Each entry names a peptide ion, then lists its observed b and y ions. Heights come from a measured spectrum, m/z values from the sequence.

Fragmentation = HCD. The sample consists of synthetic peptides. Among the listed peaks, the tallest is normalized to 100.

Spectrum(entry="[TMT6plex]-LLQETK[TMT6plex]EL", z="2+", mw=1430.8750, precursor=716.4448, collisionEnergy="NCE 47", data={343.254: (100, "b_1"), 456.338: (40, "b_2"), 584.397: (21, "b_3"), 713.440: (14, "b_4"), 719.450: (10, "y_4"), 618.402: (9, "y_3"), 814.487: (5, "b_5"), 848.493: (5, "y_5"), 976.551: (4, "y_6"), 1089.635: (3, "y_7"), 132.102: (1, "y_1")})

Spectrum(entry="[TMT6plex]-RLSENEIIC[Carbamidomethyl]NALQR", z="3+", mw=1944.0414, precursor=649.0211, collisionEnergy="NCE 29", data={536.303: (100, "b_7++"), 479.761: (99, "b_6++"), 761.372: (80, "y_6"), 874.456: (71, "y_7"), 592.845: (57, "b_8++"), 765.401: (36, "b_11++"), 601.342: (32, "y_5"), 729.882: (26, "b_10++"), 672.861: (25, "b_9++"), 175.119: (22, "y_1"), 1071.600: (21, "b_7"), 958.516: (20, "b_6"), 987.540: (20, "y_8"), 885.972: (18, "b_13++"), 358.219: (17, "b_4++"), 415.240: (14, "b_5++"), 821.943: (14, "b_12++"), 381.190: (6, "y_6++"), 416.262: (6, "y_3"), 487.299: (6, "y_4"), 1230.626: (6, "y_10"), 437.732: (5, "y_7++"), 715.430: (4, "b_4")})

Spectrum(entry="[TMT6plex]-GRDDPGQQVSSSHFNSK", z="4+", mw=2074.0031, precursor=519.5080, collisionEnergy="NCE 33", data={337.177: (100, "b_4++"), 478.243: (40, "b_7++"), 542.273: (39, "b_8++"), 414.214: (24, "b_6++"), 673.347: (16, "b_4"), 893.411: (16, "y_8"), 495.256: (12, "y_4"), 279.664: (9, "b_3++"), 632.315: (7, "y_5"), 722.355: (7, "b_12++"), 806.379: (7, "y_7"), 234.145: (6, "y_2"), 348.188: (6, "y_3"), 719.347: (6, "y_6"), 147.113: (5, "y_1"), 591.807: (5, "b_9++"), 316.661: (4, "y_5++"), 635.323: (4, "b_10++"), 759.353: (4, "y_14++"), 992.480: (4, "y_9"), 385.703: (3, "b_5++"), 678.839: (3, "b_11++"), 955.479: (3, "b_7"), 360.177: (2, "y_6++"), 374.184: (2, "y_10+++"), 447.209: (2, "y_8++"), 558.320: (2, "b_3"), 701.839: (2, "y_13++"), 403.693: (1, "y_7++"), 527.592: (1, "b_13+++"), 614.629: (1, "b_15+++"), 790.884: (1, "b_13++"), 827.421: (1, "b_6")})

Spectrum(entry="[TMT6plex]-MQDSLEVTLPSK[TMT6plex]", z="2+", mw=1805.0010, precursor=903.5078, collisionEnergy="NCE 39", data={560.361: (100, "y_3"), 604.296: (47, "b_3"), 933.455: (38, "b_6"), 376.276: (26, "y_1"), 361.211: (22, "b_1"), 691.328: (19, "b_4"), 1032.523: (18, "b_7"), 673.445: (16, "y_4"), 804.412: (15, "b_5"), 1133.571: (15, "b_8"), 774.492: (14, "y_5"), 489.269: (13, "b_2"), 463.308: (7, "y_2"), 873.561: (7, "y_6"), 1246.655: (7, "b_9"), 1202.719: (5, "y_9"), 1002.603: (4, "y_7"), 1317.746: (2, "y_10")})

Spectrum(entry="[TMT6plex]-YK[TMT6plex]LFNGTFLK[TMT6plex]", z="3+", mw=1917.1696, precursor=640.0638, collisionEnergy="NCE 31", data={505.826: (100, "b_4++"), 562.847: (89, "b_5++"), 641.882: (82, "b_7++"), 715.416: (68, "b_8++"), 376.276: (65, "y_1"), 489.360: (58, "y_2"), 636.428: (58, "y_3"), 432.291: (56, "b_3++"), 908.540: (53, "y_6"), 794.497: (51, "y_5"), 591.358: (50, "b_6++"), 771.958: (39, "b_9++"), 763.479: (33, "y_9++"), 375.749: (27, "b_2++"), 737.476: (24, "y_4"), 1055.609: (23, "y_7"), 393.234: (15, "b_1"), 1168.693: (10, "y_8"), 1010.644: (7, "b_4"), 1124.687: (7, "b_5"), 750.491: (5, "b_2"), 1181.708: (4, "b_6"), 1282.756: (4, "b_7"), 1429.824: (3, "b_8"), 1542.908: (3, "b_9"), 318.718: (2, "y_3++"), 454.774: (2, "y_6++")})

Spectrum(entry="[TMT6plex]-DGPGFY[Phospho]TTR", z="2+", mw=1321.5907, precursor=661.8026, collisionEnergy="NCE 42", data={345.197: (100, "b_1"), 175.119: (83, "y_1"), 556.293: (53, "b_4"), 703.361: (49, "b_5"), 402.219: (36, "b_2"), 978.408: (35, "y_8"), 276.167: (22, "y_2"), 824.334: (15, "y_6"), 921.387: (12, "y_7"), 377.214: (8, "y_3"), 946.391: (8, "b_6"), 499.271: (5, "b_3"), 620.244: (5, "y_4"), 767.312: (3, "y_5"), 461.197: (2, "y_7++"), 384.160: (1, "y_5++"), 1047.439: (1, "b_7")})

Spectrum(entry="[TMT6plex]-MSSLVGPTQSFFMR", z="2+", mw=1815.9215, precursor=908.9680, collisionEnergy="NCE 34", data={747.427: (100, "b_5"), 648.359: (90, "b_4"), 1070.509: (70, "y_9"), 361.211: (60, "b_1"), 535.275: (50, "b_3"), 175.119: (40, "y_1"), 804.449: (40, "b_6"), 448.243: (30, "b_2"), 1169.577: (30, "y_10"), 1456.725: (30, "y_13"), 1013.487: (20, "y_8"), 453.228: (10, "y_3"), 600.296: (10, "y_4"), 1282.661: (10, "y_11"), 1369.693: (10, "y_12")})

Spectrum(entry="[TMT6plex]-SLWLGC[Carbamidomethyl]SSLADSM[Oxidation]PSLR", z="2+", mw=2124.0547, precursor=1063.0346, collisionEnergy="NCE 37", data={430.286: (100, "b_2"), 616.366: (94, "b_3"), 317.202: (84, "b_1"), 729.450: (46, "b_4"), 175.119: (35, "y_1"), 472.288: (31, "y_4"), 786.471: (21, "b_5"), 706.355: (17, "y_6"), 1419.714: (12, "b_11"), 946.502: (10, "b_6"), 1120.566: (10, "b_8"), 288.203: (9, "y_2"), 1033.534: (9, "b_7"), 1233.650: (7, "b_9"), 1304.687: (6, "b_10"), 1005.503: (5, "y_9"), 1506.746: (4, "b_12")})

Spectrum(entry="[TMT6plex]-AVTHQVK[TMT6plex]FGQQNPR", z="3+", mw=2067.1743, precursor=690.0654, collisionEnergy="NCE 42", data={301.207: (100, "b_1"), 501.323: (83, "b_3"), 400.276: (79, "b_2"), 175.119: (73, "y_1"), 272.172: (63, "y_2"), 638.382: (49, "b_4"), 846.422: (48, "y_7"), 766.441: (40, "b_5"), 699.353: (39, "y_6"), 383.724: (34, "b_5++"), 715.907: (24, "y_10++"), 611.887: (22, "b_7++"), 834.960: (22, "y_12++"), 784.436: (21, "y_11++"), 865.509: (17, "b_6"), 514.273: (15, "y_4"), 651.878: (15, "y_9++"), 386.215: (14, "y_3"), 1302.748: (14, "y_9"), 602.343: (13, "y_8++"), 947.539: (13, "b_13++"), 319.695: (12, "b_4++"), 1203.680: (12, "y_8"), 777.961: (11, "b_10++"), 713.932: (9, "b_9++"), 884.494: (9, "y_13++"), 899.012: (9, "b_12++"), 433.258: (8, "b_6++")})